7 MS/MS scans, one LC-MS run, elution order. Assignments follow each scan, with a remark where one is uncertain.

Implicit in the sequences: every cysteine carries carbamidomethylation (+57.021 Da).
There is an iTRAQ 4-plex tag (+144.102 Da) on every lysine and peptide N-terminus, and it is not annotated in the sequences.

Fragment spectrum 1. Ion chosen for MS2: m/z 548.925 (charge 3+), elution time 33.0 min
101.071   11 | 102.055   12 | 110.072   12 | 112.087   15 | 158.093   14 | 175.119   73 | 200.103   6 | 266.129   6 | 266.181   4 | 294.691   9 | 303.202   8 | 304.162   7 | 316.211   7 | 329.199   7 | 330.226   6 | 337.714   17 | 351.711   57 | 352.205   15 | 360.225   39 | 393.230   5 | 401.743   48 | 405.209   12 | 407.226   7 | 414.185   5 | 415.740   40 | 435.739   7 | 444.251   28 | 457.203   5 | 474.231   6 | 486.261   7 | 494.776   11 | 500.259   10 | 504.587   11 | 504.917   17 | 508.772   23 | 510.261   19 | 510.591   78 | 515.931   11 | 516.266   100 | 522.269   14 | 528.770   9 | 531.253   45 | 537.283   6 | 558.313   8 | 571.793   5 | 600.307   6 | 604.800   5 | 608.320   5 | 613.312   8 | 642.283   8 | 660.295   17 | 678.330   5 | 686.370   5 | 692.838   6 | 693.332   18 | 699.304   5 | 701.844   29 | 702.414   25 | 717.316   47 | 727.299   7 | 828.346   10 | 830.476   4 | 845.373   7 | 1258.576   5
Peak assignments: imm. Q 101.071; imm. E 102.055; imm. R-NH3 112.087; y1-NH3 158.093; y1 175.119; y5-H3PO4++ 266.129; b3++ 266.181; b4++ 294.691; y2 304.162; internal KG 330.226; b5++ 351.711; y3 405.209; b6-NH3++ 407.226; b6++ 415.740; b7-NH3++ 435.739; b7++ 444.251; y4-H3PO4 474.231; b8-NH3++ 500.259; b8++ 508.772; precursor-H3PO4+++ 516.266; b9-NH3++ 528.770; y5-H3PO4 531.253; b9++ 537.283; b10-H3PO4++ 571.793; y6-H3PO4 660.295; b5 702.414; y7-H3PO4 717.316; b6 830.476; y8-H3PO4 845.373
Candidate: GKGGNQGEGS[Phospho]TER (0.99)
Monoisotopic mass: 1643.7508 Da

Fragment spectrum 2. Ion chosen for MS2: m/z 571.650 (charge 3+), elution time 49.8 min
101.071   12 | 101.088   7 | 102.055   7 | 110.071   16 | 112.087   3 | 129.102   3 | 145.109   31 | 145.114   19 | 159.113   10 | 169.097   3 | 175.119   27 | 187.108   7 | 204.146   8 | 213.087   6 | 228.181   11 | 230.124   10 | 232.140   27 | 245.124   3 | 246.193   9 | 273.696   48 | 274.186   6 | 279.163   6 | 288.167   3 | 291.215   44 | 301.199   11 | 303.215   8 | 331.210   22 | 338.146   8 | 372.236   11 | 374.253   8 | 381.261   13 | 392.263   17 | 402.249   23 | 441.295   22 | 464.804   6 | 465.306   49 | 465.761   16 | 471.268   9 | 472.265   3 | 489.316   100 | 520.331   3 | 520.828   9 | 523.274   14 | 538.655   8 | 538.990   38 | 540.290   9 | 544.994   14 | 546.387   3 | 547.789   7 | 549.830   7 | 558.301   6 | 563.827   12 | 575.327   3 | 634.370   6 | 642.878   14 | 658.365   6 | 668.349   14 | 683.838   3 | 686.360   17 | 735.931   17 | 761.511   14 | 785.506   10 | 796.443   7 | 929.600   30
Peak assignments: imm. Q 101.071; cleaved tag 145.109; internal PA 169.097; a1 204.146; b1 232.140; y1-NH3 274.186; y1 291.215; a2 303.215; b2 331.210; a3 374.253; y4++ 381.261; y2 392.263; b3 402.249; internal PAK 441.295; y6++ 465.306; b4-H3PO4 471.268; y3 489.316; y7-H2O++ 520.331; y7-NH3++ 520.828; precursor-H3PO4+++ 538.990; b5-H3PO4 558.301; b9-H3PO4++ 563.827; y10-H3PO4++ 642.878; b6-H3PO4 686.360; y4 761.511; y6 929.600
Candidate: SVAS[Phospho]SQPAKPTK (0.70); alternatively SVASS[Phospho]QPAKPTK (0.30)

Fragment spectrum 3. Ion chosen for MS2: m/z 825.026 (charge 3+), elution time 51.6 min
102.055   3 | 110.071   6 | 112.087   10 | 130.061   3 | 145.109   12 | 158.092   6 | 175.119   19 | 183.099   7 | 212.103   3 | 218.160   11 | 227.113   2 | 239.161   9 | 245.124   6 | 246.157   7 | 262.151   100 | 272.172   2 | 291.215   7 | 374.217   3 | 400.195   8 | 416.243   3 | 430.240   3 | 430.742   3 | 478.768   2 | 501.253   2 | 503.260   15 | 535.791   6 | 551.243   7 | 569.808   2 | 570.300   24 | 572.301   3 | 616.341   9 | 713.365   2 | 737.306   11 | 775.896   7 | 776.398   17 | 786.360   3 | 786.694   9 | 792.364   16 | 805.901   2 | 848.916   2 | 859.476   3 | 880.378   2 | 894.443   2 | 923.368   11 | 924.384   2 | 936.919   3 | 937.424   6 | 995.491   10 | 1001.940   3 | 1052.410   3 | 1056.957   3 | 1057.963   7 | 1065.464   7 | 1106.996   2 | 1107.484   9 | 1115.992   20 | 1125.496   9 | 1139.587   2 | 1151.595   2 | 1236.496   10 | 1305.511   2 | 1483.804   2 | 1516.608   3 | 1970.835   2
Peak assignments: imm. E 102.055; imm. R-NH3 112.087; cleaved tag 145.109; y1-NH3 158.092; y1 175.119; internal PN 212.103; a1 218.160; y2-NH3 245.124; b1 246.157; y2 262.151; b2 374.217; b6++ 430.240; b7++ 478.768; b3 503.260; b8++ 535.791; y5 551.243; b9-H3PO4++ 570.300; b4 616.341; y7 737.306; precursor-H3PO4+++ 792.364; b6 859.476; y17-H3PO4++ 880.378; y9 923.368; y18-H3PO4++ 936.919; y18-H3PO4++ isotope 937.424; y10 1052.410; y20-H3PO4++ 1065.464; b9-H3PO4 1139.587; y12 1236.496; y13-H3PO4 1305.511; y15-H3PO4 1516.608
Candidate: TQEISRPNS[Phospho]PSEGEGESSDSR (0.99)
Monoisotopic mass: 2472.0524 Da; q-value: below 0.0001

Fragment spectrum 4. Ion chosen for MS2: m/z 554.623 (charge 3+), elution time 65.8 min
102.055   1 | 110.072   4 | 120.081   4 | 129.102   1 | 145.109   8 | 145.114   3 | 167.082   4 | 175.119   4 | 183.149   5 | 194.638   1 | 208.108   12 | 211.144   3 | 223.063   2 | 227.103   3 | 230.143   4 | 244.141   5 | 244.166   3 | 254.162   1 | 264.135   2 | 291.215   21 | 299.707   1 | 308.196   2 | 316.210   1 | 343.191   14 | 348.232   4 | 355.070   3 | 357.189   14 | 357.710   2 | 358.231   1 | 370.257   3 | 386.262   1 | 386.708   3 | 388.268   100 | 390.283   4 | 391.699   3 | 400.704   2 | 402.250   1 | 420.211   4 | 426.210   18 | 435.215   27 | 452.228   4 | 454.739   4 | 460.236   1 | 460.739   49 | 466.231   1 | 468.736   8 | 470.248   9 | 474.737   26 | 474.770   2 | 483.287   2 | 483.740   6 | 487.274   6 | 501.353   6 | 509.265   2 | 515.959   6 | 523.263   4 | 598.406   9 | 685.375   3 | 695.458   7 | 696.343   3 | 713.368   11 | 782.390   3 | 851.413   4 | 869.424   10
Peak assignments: imm. E 102.055; cleaved tag 145.109; internal PL-CO 183.149; y2++ 194.638; internal PL 211.144; internal EP 227.103; b3++ 244.141; y1 291.215; y4++ 299.707; internal PPL 308.196; y5++ 348.232; b5++ 357.189; b2 358.231; y2-H2O 370.257; y2 388.268; b6-H2O++ 391.699; b6++ 400.704; b7-H3PO4++ 435.215; b3-NH3 470.248; b8-H3PO4++ 483.740; b3 487.274; y3 501.353; y4 598.406; a5 685.375; y5 695.458; b5-NH3 696.343; b5 713.368; b6-H2O 782.390; b7-H3PO4 869.424
Candidate: GREPESS[Phospho]PPLPK (0.80); alternatively GREPES[Phospho]SPPLPK (0.20)

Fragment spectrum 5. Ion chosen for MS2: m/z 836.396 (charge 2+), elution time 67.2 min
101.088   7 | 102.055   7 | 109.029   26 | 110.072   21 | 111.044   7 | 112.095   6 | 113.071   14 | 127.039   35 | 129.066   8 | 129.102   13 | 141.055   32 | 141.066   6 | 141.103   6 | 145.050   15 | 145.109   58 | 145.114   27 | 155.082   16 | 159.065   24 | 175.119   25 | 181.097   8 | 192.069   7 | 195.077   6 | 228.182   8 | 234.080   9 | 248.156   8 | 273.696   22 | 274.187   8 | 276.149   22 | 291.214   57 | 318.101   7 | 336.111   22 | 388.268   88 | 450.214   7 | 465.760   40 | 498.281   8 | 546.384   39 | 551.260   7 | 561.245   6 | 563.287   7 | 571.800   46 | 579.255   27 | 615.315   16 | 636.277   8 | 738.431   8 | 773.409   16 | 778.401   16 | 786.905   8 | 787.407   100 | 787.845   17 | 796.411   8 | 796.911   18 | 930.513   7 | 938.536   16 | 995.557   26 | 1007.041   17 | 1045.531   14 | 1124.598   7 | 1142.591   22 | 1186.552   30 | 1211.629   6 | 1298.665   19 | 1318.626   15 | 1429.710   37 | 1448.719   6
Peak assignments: imm. E 102.055; cleaved tag 145.109; a1 248.156; y1-NH3 274.187; b1 276.149; y1 291.214; y2 388.268; b3 450.214; y8-H3PO4++ 498.281; a4 551.260; b4-H2O 561.245; b4 579.255; b5 636.277; precursor-H3PO4++ 787.407; y7-H3PO4 938.536; y8-H3PO4 995.557; y9-H3PO4 1124.598; b10-H3PO4 1186.552; y10-H3PO4 1211.629; y11-H3PO4 1298.665
Candidate: MSSEGPPRMS[Phospho]PK (0.99)
Monoisotopic mass: 1670.7765 Da; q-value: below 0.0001

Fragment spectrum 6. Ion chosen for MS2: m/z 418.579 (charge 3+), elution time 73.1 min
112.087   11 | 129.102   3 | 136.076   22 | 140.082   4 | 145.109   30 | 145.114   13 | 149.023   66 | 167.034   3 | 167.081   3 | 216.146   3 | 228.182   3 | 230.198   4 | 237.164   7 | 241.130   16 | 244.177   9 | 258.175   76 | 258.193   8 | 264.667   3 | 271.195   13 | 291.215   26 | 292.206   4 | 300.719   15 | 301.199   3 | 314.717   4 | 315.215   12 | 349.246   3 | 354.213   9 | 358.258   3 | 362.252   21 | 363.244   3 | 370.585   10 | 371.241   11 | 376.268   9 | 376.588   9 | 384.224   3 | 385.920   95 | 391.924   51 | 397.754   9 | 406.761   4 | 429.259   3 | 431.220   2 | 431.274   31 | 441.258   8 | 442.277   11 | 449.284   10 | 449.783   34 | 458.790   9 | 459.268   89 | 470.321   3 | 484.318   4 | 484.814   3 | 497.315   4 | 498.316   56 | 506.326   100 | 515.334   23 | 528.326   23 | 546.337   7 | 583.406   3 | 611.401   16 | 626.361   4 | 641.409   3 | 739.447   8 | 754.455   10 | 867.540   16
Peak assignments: imm. R-NH3 112.087; cleaved tag 145.109; a1 230.198; b3++ 258.175; b1 258.193; y4-H3PO4++ 264.667; y1 291.215; b4++ 314.717; y2 362.252; b5++ 363.244; internal TRI 371.241; precursor-H3PO4+++ 385.920; b6-H3PO4++ 397.754; y3-H3PO4 431.274; y7-H3PO4++ 449.783; b3-NH3 498.316; y4-H3PO4 528.326; b4-NH3 611.401; y5-H3PO4 641.409
Candidate: LTRIPS[Phospho]AK (0.99)
Monoisotopic mass: 1252.7148 Da; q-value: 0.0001

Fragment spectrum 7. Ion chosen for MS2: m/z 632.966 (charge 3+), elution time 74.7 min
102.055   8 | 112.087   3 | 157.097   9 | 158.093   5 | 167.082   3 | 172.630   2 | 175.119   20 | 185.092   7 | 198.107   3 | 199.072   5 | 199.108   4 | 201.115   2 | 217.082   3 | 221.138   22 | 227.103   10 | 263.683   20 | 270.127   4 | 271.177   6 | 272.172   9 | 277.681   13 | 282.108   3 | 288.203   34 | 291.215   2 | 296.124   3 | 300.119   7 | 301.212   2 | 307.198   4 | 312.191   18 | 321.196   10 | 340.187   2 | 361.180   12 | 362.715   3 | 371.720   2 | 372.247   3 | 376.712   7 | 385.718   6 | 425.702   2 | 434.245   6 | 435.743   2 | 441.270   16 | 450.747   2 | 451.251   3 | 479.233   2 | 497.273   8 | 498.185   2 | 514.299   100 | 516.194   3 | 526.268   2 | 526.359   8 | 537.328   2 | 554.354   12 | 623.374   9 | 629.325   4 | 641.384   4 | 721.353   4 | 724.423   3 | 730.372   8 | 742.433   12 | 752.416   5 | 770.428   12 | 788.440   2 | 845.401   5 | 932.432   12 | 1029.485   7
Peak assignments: imm. E 102.055; imm. R-NH3 112.087; internal PS-CO 157.097; y1-NH3 158.093; internal PS-H2O 167.082; y1 175.119; internal PS 185.092; internal SE-H2O 199.072; internal EP-CO 199.108; internal SE 217.082; b3-H3PO4++ 221.138; internal EP 227.103; b3++ 270.127; y2-NH3 271.177; b4-H3PO4++ 277.681; internal PSD-H2O 282.108; y2 288.203; internal PSD 300.119; b1 301.212; b5-H3PO4++ 321.196; internal PEL 340.187; b5-H2O++ 361.180; b2 372.247; b6-H3PO4++ 385.718; b6-H2O++ 425.702; b7-H3PO4++ 434.245; b3-H3PO4 441.270; y4-NH3 497.273; y4 514.299; internal PSDTD 516.194; b4-H3PO4 554.354; y5 629.325; b5-H3PO4 641.384; b5-H2O 721.353; y6 730.372; b6-H3PO4 770.428; y7 845.401; y8 932.432; y9 1029.485
Candidate: RAS[Phospho]ISEPSDTDPELR (0.99)
Monoisotopic mass: 1895.8748 Da; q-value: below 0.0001

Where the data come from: Sample: Mus musculus. Conditions of this sample: material: primary astrocytes; extract: singly phosphorylated peptides; fraction: 2. Protease used: trypsin. Instrument for these spectra: Q Exactive.